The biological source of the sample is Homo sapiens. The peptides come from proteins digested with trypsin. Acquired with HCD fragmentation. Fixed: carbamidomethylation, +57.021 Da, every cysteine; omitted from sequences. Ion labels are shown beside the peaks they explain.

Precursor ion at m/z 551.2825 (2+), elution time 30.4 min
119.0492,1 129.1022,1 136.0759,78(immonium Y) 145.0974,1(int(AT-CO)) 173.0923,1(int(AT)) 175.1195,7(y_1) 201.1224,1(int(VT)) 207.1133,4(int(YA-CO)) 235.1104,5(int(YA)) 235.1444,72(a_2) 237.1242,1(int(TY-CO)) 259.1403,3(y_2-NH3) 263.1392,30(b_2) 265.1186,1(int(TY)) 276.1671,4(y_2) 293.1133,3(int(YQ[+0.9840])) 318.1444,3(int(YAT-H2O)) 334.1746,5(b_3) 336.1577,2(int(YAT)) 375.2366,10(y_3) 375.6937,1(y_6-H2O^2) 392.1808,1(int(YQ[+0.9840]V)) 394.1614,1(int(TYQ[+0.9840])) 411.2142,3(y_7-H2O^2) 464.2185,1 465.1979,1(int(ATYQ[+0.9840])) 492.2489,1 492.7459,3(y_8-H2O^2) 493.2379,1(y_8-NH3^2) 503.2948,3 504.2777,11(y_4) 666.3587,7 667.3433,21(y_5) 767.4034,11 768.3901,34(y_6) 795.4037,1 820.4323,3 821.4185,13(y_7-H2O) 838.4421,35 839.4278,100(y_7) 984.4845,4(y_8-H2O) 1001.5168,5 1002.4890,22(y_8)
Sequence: VYATYQ[+0.9840]VTR
Est. probability: 99%
Alternative assignments: nothing close
Mods: deamidation on Q6 | Molecular formula: C50H76N12O16 | Matched intensity: 86% | Cleavages seen: 8 of 8 | Taxon: Homo sapiens | Precursor neutral mass: 1100.550 Da